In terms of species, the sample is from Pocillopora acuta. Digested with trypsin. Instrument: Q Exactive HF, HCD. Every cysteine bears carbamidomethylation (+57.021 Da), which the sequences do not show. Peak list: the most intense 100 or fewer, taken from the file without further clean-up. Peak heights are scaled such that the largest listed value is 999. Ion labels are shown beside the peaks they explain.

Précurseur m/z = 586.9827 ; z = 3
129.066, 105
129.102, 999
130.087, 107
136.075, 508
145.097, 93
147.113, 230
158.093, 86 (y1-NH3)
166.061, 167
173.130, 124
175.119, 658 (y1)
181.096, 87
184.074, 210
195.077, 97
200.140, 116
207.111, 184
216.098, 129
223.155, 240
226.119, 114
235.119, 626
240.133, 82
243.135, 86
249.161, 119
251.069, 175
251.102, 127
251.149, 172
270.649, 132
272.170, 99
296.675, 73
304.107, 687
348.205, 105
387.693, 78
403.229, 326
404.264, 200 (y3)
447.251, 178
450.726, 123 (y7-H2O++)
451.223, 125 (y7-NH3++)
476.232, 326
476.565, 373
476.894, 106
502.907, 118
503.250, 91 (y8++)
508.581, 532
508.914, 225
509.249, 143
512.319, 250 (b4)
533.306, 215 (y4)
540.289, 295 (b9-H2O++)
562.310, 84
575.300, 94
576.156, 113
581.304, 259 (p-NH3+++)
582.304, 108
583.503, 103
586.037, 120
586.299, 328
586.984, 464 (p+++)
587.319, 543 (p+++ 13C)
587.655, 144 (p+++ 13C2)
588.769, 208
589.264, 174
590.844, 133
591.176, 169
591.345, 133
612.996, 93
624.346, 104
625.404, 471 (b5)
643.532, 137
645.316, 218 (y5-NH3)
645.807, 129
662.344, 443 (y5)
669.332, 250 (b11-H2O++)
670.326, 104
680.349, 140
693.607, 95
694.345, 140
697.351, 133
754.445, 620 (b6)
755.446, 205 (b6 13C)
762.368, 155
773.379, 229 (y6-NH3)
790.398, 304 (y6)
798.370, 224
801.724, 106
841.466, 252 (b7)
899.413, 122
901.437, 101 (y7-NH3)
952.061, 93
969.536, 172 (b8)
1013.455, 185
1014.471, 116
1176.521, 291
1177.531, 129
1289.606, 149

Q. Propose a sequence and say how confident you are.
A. IRLELESQQEETKR
Est. probability: 99%
Apparently also in the isolation window: FSPHIYNTEEHIDR [z=3] - y3 403.229, b5 582.304, y6 798.370, y9 1176.521, y10 1289.606